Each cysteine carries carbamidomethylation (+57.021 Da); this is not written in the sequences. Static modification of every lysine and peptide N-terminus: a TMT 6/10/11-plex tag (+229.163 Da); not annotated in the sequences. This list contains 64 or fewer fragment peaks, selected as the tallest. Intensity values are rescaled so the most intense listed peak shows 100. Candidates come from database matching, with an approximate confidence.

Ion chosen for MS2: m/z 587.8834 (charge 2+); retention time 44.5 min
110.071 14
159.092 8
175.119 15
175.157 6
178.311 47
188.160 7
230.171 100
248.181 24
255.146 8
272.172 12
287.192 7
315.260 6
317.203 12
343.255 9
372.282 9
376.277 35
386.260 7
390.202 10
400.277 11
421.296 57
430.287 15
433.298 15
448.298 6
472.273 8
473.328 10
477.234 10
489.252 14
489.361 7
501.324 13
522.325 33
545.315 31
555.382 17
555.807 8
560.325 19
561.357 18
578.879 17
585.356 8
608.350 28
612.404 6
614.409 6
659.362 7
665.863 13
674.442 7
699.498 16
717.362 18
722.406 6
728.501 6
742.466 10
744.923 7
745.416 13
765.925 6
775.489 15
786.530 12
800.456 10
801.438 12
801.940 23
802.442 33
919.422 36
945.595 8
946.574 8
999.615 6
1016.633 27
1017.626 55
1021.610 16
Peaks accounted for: 376.28 y(1), 433.30 y(2), 561.36 y(3), 674.44 y(4), 775.49 y(5), 287.19 b(1), 400.28 b(2), 501.32 b(3), 614.41 b(4), 742.47 b(5), 372.28 a(2), 473.33 a(3), 578.88 precursor-H2O 2+, 230.17 intact tag
Candidates:
* GLTIQGK	very high
PTMs: only the fixed ones
Molecular formula: C47[13C]8H97N11[15N]2O14
Theoretical neutral mass: 1173.7487 Da
Error: +3.0 ppm
Observed mass: 1173.752 Da
Residues whose order the peaks leave open: none

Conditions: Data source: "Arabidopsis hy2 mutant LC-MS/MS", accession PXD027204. organism=Arabidopsis thaliana. Sample details: strain: Col-4; material: seedlings; genotype: wild type; medium: half-strength Murashige and Skoog, 1% sucrose, agar; fraction: 5. Proteins were subjected to digestion with trypsin. Fragmentation was carried out by HCD, with Orbitrap Fusion Lumos as the instrument.